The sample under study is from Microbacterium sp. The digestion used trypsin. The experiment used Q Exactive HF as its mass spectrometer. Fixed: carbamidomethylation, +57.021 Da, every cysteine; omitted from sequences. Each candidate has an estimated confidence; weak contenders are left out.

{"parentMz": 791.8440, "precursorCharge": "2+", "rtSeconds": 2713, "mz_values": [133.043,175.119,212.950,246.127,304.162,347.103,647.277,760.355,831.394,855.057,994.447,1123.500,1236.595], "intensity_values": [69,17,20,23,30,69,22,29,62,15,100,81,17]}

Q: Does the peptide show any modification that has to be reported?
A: Negative.

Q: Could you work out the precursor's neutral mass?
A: The neutral mass is 1581.673 Da, from (m/z − 1.00728) × 2.

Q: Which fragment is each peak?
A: 994.447 (y8), 1123.500 (y9), 347.103 (b3), 133.043 (immonium C(cam)), 831.394 (y7), 304.162 (y2), 760.355 (y6), 647.277 (y5), 1236.595 (y10), 175.119 (y1)

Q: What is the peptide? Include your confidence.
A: GECLEYALNNDER
Confidence: 99%
Next best: nothing close